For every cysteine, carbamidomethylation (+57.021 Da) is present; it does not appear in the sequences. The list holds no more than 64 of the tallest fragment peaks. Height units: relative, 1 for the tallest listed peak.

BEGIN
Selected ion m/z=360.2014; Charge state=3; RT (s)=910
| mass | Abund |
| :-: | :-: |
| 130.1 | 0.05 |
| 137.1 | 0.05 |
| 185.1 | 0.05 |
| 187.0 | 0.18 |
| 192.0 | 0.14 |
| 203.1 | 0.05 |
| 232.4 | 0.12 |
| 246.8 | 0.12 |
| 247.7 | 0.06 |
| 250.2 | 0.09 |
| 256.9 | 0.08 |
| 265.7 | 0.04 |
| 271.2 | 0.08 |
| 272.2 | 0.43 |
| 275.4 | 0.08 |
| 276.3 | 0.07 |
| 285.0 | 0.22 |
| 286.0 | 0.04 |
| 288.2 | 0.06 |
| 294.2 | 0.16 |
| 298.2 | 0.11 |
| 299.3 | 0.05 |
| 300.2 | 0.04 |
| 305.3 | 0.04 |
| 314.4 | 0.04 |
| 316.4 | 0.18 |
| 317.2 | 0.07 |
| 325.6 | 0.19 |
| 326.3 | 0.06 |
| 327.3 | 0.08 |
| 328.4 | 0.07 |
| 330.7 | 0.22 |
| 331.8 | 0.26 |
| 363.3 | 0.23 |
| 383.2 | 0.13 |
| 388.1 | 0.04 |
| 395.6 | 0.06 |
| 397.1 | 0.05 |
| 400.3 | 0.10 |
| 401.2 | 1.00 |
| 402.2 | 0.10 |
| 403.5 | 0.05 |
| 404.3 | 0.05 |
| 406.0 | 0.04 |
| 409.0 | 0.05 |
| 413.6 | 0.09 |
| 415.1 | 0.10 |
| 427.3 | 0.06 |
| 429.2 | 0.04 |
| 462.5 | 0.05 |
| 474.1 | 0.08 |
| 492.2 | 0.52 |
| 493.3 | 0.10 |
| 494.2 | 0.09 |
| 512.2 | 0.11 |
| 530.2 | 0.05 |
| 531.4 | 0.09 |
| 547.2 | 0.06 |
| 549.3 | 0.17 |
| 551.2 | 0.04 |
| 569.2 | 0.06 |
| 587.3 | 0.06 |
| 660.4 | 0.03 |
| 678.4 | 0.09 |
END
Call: K[+8.0142]LLEGEESR[+10.0083]
Reliability: 99%
Alternative assignments: none
Modifications: a heavy SILAC label on K1 and a heavy SILAC label on R9 | Chemical formula: C32[13C]12H77N7[15N]6O17 | Calculated mass: 1077.5785 Da | Precursor error: +3.6 ppm | Intensity explained: 53% | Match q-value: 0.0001 | Precursor neutral mass: 1077.582 Da | Order taken from the database: K1-L2
Fragment ions:
m/z 185.1: y1
m/z 246.8: b4^2
m/z 250.2: b2
m/z 265.7: y4^2
m/z 272.2: y2
m/z 294.2: y5^2
m/z 330.7: b6-H2O^2
m/z 363.3: b3
m/z 383.2: y3-H2O
m/z 401.2: y3
m/z 402.2: y3 13C
m/z 404.3: b7^2
m/z 415.1: y7^2
m/z 492.2: b4
m/z 493.3: b4 13C
m/z 512.2: y4-H2O
m/z 530.2: y4
m/z 531.4: b5-H2O
m/z 549.3: b5
m/z 587.3: y5
m/z 678.4: b6

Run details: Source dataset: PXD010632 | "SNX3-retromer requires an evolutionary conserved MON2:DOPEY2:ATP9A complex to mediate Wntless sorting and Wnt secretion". The sample was obtained from Homo sapiens. The sample: strain: RPE-1; material: cell lysate; extract: GFP nanotrap immunoprecipitation; silac channels: GFP (light), GFP-SNX3 (medium), GFP-SNX12 (heavy). Proteins were digested with trypsin. Tandem mass spectra were obtained on LTQ Orbitrap Velos by means of CID fragmentation. Low-resolution MS/MS; allow 0.5 m/z on fragment masses.